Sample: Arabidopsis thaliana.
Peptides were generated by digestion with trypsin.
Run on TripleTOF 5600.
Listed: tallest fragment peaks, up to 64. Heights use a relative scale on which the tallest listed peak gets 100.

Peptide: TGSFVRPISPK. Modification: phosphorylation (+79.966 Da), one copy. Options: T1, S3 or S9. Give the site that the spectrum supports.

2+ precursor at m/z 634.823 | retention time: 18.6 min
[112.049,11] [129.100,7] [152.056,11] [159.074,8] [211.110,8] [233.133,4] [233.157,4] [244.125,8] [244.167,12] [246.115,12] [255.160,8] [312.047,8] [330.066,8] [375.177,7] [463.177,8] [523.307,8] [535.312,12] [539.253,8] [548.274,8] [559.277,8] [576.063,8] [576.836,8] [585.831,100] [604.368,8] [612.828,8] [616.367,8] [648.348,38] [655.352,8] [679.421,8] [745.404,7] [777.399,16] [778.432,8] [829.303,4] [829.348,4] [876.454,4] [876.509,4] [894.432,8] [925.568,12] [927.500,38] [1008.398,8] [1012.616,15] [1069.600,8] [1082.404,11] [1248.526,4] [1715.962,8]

The fragment evidence, b6 at 648.348, b7 at 745.404 and y6 at 777.399, agrees with S9 but not with S3. On the basis of b2 at 159.074, b6 at 648.348 and y6 at 777.399, the site that fits is S9, not T1. The answer is S9, corresponding to TGSFVRPIS[+79.9663]PK.

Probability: 99%
Assigned peaks: p-H3PO4^2+ at 585.831 | b9-H3PO4 at 927.500 | b6 at 648.348 | y6 at 777.399 | y2 at 244.167 | y10-H3PO4^2+ at 535.312 | y8-H3PO4 at 925.568 | b2 at 159.074 | y6-H3PO4 at 679.421 | y10-H3PO4 at 1069.600 | b7 at 745.404 | y7 at 876.454